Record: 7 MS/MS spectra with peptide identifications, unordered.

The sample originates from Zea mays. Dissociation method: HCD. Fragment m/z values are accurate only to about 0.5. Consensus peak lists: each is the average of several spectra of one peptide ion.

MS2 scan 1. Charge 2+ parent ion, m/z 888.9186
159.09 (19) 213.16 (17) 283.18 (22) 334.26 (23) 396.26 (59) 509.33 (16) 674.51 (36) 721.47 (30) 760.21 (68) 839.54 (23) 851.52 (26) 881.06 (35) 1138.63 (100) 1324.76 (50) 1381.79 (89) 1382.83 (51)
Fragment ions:
y9	851.52
y12 +VTS	1138.63
y13 +W	1324.76
y14 +G	1381.79
y15++ +H	760.21
b4	396.26
b8	839.54
b7-NH3	721.47
immonium W	159.09
y14 iso1	1382.83
Peptide candidates:
  NSGHGWVTSAASAFDAAK - 0.90

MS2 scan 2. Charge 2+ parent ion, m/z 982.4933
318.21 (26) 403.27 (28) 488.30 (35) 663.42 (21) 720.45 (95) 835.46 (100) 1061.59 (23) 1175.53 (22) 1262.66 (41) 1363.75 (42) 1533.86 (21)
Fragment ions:
y6	663.42
y7 +G	720.45
y8 +N(+0.98)	835.46
y10 +II	1061.59
y11 +N	1175.53
y12 +S	1262.66
y13 +T	1363.75
y15 +GL	1533.86
b5	488.30
a4	403.27
Peptide candidates:
  LPGYGLTSNIIN(+0.98)GGLEC(+57.02)GK - 0.99

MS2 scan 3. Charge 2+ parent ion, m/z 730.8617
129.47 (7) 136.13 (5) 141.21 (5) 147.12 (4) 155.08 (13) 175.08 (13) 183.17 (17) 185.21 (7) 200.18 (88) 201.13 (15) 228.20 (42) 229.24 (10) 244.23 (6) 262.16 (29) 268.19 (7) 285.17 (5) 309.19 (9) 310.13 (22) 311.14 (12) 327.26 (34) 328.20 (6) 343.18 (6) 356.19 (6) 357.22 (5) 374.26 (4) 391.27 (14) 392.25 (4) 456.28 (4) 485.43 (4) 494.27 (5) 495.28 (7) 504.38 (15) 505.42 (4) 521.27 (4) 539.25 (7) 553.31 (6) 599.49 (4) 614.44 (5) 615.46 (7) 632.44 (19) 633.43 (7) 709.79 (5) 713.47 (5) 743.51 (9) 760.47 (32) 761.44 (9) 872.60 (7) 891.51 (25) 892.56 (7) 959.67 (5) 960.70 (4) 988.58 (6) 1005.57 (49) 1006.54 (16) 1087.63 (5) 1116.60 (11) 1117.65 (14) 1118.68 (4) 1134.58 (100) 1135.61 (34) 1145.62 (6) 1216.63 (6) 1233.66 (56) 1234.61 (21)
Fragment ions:
y1 +R	175.08
y2 +S	262.16
y3 +E	391.27
y4 +L	504.38
y5 +Q	632.44
y6 +Q	760.47
y7 +M	891.51
y8 +N	1005.57
y9 +E	1134.58
y10 +V	1233.66
b2 +NL	228.20
b3 +V	327.26
b4 +E	456.28
y2-H2O	244.23
y3-NH3	374.26
y5-H2O	614.44
y5-NH3	615.46
y6-NH3	743.51
y8-NH3	988.58
y9-H2O	1116.60
y9-NH3	1117.65
y10-NH3	1216.63
b3-H2O	309.19
b3-NH3	310.13
b5-NH3	553.31
a2	200.18
y3 iso1	392.25
y4 iso1	505.42
y5 iso1	633.43
y6 iso1	761.44
y7 iso1	892.56
y8 iso1	1006.54
y9-NH3 iso1	1118.68
y9 iso1	1135.61
y10 iso1	1234.61
Peptide candidates:
  NLVENMQQLESR - 0.99

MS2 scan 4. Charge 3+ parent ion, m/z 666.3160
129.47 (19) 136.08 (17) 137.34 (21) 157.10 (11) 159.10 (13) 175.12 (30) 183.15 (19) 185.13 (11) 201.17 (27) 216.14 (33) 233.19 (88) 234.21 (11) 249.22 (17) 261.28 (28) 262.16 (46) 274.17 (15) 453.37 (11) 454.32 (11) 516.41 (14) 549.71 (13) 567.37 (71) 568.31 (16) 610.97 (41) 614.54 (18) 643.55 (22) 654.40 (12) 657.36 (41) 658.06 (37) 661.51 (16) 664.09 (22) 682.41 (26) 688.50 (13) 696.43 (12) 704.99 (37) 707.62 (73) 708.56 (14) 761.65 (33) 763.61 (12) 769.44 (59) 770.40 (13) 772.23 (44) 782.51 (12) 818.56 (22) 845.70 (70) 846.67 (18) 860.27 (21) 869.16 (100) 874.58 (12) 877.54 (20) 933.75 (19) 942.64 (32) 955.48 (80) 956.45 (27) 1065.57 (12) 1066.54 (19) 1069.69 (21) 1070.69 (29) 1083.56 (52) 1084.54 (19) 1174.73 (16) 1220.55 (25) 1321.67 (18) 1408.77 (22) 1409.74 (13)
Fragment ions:
y1 +R	175.12
y3 +FM	453.37
y5 +GG	567.37
y6 +D	682.41
y7 +S	769.44
y8 +W	955.48
y9 +Q	1083.56
y10 +H	1220.55
y10++	610.97
y11 +T	1321.67
y11++	661.51
y12 +S	1408.77
y12++	704.99
y13++ +I	761.65
y14++ +N	818.56
y15++ +T	869.16
y16++ +F	942.64
b2 +LF	261.28
y1-H2O	157.10
y9-H2O	1065.57
y9-NH3	1066.54
y16-H2O++	933.75
a2	233.19
immonium W	159.10
y5 iso1	568.31
y7 iso1	770.40
y8 iso1	956.45
y9 iso1	1084.54
y12 iso1	1409.74
Peptide candidates:
  LFTNISTHQWSDGGFMR - 0.99

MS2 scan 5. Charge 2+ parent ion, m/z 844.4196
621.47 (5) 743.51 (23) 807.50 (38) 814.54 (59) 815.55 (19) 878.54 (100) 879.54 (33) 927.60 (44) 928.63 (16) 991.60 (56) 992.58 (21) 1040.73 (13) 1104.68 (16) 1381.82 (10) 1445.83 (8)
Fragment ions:
y7	807.50
y8 +A	878.54
y9 +I	991.60
y10 +L	1104.68
y13 +PED	1445.83
y8 iso1	879.54
y9 iso1	992.58
Peptide candidates:
  NAGPEDLIATEAM(+15.99)LAR - 0.90

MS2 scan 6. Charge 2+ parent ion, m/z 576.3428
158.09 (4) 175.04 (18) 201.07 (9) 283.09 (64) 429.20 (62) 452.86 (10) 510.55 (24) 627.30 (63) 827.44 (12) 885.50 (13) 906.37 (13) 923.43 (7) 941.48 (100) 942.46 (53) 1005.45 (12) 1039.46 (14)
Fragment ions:
y4	429.20
y6 +PT	627.30
y8 +VT	827.44
y10 +GG	941.48
b11	1005.45
y10-H2O	923.43
y10 iso1	942.46
Peptide candidates:
  LPGGVTPTPGKK - 0.90

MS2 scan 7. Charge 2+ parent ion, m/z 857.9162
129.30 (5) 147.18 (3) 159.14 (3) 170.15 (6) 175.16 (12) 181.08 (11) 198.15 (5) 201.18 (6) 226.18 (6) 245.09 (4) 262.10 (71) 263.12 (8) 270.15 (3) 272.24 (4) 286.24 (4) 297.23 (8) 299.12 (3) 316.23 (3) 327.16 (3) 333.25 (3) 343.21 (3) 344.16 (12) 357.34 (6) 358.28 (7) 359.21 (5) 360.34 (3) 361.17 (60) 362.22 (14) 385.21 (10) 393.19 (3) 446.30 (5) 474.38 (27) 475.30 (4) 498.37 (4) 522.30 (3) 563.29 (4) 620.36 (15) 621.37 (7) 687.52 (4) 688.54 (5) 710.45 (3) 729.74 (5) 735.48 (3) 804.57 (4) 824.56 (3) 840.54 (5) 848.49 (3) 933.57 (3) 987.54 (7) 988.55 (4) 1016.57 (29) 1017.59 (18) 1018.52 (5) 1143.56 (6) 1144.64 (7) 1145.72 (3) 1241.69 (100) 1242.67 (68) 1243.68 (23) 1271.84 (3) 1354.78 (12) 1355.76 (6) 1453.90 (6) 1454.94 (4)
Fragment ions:
y1 +R	175.16
y2 +P	272.24
y5 +TSC(+57.02)	620.36
y6 +D	735.48
y7 +L	848.49
y9 +PA	1016.57
y10 +Q	1144.64
y11 +P	1241.69
y12 +L	1354.78
y13 +V	1453.90
b2 +NM(+15.99)	262.10
b3 +V	361.17
b4 +L	474.38
b2-NH3	245.09
b3-H2O	343.21
b3-NH3	344.16
a3	333.25
a4	446.30
b3 iso1	362.22
b4 iso1	475.30
y9 iso1	1017.59
y10 iso1	1145.72
y11 iso1	1242.67
y12 iso1	1355.76
y13 iso1	1454.94
Peptide candidates:
  NM(+15.99)VLPQPALDTSC(+57.02)PR - 0.99